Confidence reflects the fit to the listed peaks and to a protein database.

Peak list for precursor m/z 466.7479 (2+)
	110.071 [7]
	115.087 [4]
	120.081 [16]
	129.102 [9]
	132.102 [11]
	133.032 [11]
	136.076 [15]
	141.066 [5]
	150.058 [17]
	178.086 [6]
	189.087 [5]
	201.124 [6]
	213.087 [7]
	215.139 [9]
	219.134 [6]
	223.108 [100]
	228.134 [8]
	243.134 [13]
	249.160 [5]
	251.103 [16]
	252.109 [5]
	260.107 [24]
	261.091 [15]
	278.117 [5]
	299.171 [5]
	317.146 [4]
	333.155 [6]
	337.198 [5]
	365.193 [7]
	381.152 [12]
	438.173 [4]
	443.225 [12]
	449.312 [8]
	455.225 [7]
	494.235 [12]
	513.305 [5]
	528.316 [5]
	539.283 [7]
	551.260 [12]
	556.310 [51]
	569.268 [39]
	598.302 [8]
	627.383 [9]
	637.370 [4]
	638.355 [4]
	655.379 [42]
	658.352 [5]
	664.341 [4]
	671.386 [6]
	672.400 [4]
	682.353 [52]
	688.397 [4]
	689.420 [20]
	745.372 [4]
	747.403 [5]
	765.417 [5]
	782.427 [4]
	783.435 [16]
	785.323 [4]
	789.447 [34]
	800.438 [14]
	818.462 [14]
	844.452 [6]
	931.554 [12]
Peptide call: KENALVQM (near certain)
Elemental formula: C39H69N11O13S | Monoisotopic mass: 931.4797 Da | Error: +1.7 ppm | Bonds covered: 4 of 7 | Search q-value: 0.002
Ions assigned:
y1: 150.058
y2: 278.117
b4: 443.225
b5: 556.310
b6: 655.379
b7: 783.435
y2-H2O: 260.107
y2-NH3: 261.091
b5-NH3: 539.283
b6-H2O: 637.370
b6-NH3: 638.355
a5: 528.316
a6: 627.383
internal NAL: 299.171

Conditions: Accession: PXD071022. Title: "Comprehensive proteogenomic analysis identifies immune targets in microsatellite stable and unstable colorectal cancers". Material from Homo sapiens was analysed. Recorded for this sample: material: primary tumor tissue (large intestine); clinical group: colorectal adenocarcinoma; extract: HLA class I peptides (W6/32 immunoprecipitation). A protease was not used on the sample before the peptides were measured. The measurements were made on Orbitrap Ascend.